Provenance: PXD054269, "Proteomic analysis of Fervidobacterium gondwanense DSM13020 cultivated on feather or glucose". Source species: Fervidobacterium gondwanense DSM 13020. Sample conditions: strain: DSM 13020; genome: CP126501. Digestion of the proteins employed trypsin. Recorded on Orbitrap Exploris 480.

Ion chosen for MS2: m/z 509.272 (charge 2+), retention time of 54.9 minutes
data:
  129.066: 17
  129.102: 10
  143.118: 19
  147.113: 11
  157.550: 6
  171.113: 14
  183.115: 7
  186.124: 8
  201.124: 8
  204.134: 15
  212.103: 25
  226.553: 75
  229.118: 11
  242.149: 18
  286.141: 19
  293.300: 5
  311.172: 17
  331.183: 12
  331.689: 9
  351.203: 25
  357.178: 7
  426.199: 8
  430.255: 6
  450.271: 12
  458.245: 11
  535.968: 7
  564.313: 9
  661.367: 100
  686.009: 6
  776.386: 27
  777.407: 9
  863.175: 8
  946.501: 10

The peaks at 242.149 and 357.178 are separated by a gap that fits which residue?
A difference of 115.029 is observed; it matches aspartate (D), residue mass 115.027.

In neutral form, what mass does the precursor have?
1016.529 Da, where the mass equals 2 times (m/z − 1.00728).

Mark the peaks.
y1 +K 147.113
y2 +G 204.134
y3 +F 351.203
y4 +V 450.271
y5 +N 564.313
y6 +P 661.367
y6++ 331.183
y7 +D 776.386
y9 +GL 946.501
b2 +AG 129.066
b3 +L 242.149
b4 +D 357.178
y1-H2O 129.102
y2-H2O 186.124
internal GL-CO 143.118
internal GL 171.113
internal LD-CO 201.124
internal PN 212.103
internal LD 229.118
internal GLD 286.141
internal PNV 311.172
internal DPNV 426.199

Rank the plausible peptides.
* AGLDPNVFGK, firm, 99%

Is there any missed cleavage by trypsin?
No.

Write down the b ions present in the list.
b2, b3 and b4.

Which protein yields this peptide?
methylmalonyl-CoA mutase (SAMN02745226_00268, A0A1M7RX91), residues 267 to 276.

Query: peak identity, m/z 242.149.
m/z 242.149 is assigned as b3, that is, the first 3 residues (AGL), charge 1+.